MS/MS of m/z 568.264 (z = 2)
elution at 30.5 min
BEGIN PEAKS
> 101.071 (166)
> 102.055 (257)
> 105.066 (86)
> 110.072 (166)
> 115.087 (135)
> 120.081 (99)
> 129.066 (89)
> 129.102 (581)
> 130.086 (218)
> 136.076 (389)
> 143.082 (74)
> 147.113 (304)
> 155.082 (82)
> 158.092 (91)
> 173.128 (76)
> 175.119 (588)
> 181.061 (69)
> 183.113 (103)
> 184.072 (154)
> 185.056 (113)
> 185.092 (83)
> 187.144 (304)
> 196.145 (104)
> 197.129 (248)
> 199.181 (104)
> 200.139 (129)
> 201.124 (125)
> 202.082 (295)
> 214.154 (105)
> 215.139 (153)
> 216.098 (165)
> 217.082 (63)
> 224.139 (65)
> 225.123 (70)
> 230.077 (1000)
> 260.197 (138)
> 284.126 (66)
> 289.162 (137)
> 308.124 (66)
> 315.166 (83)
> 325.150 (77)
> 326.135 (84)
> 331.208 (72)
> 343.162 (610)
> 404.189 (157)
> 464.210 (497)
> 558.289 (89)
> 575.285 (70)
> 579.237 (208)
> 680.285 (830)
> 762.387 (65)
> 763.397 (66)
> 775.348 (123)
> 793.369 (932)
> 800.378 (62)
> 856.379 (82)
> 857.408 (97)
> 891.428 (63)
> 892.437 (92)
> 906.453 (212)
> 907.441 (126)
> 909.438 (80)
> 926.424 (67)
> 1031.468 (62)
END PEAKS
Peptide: NDIITDSSDR (confidence 99%)
Formula: C44H74N14O21
Monoisotopic mass: 1134.5153 Da
Intensity explained: 52%
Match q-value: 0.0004
Source protein: RE22315p (anon-21Ca, Q8SXU0)
Precursor neutral mass: 1134.513 Da
Order not shown by the fragments: N1-D2, S7-D9
Annotation: 230.077 [b2] | 793.369 [y7] | 680.285 [y6] | 343.162 [b3] | 175.119 [y1] | 464.210 [y4] | 187.144 [internal IT-CO] | 202.082 [a2] | 197.129 [internal IT-H2O] | 906.453 [y8] | 579.237 [y5] | 215.139 [internal IT] | 158.092 [y1-NH3] | 326.135 [b3-NH3] | 315.166 [a3] | 325.150 [b3-H2O] | 217.082 [internal TD]

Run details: Organism of origin: Drosophila melanogaster. Proteins were proteolysed with trypsin. Instrument: Q Exactive (fragmentation by HCD).